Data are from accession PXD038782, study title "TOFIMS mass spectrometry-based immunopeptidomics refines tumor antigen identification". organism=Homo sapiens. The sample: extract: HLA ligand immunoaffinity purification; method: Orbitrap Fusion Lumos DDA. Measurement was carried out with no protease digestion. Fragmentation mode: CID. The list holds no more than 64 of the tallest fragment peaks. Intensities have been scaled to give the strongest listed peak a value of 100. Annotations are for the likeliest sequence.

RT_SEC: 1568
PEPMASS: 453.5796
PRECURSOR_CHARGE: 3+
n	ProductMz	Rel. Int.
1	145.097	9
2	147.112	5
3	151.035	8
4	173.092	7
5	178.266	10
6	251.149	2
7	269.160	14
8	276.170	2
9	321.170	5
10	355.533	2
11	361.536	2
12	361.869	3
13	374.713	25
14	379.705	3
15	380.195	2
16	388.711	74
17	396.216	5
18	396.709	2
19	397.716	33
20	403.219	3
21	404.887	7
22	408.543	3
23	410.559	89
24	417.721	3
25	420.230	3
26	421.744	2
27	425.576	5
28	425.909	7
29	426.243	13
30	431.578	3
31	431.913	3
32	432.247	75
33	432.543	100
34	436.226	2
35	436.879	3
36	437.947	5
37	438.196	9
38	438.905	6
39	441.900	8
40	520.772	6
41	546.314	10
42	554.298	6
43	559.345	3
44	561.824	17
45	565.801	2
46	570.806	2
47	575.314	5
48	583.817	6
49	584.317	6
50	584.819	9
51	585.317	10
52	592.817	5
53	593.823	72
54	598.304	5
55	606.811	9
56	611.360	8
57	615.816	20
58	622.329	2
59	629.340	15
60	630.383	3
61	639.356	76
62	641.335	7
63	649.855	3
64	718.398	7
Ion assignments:
145.097 → a2
147.112 → y1
173.092 → b2
276.170 → y2-H2O
321.170 → y5++
396.216 → y9+++
403.219 → b7++
432.247 → p-CH4SO+++
554.298 → y4
561.824 → y9-CH4SO++
584.819 → y9-H2O++
585.317 → y9-H2O++ 13C
593.823 → y9++
598.304 → b10-NH3++
606.811 → b10++
629.340 → y10++
641.335 → y5
718.398 → b6
Candidates:
1. TAFRNKSM(ox)LFK (99%)
Mods: oxidation on M8
Elemental formula: C61H99N17O16S
Calculated monoisotopic mass: 1357.7176 Da
Bonds covered: 5 of 10
Source protein: NADH dehydrogenase [ubiquinone] 1 beta subcomplex subunit 1 (NDUFB1, O75438)
Location: 36-46
Taxon: Homo sapiens
Precursor neutral mass: 1357.717 Da
Order not fixed by the main ion series: F3-K6, M8-F10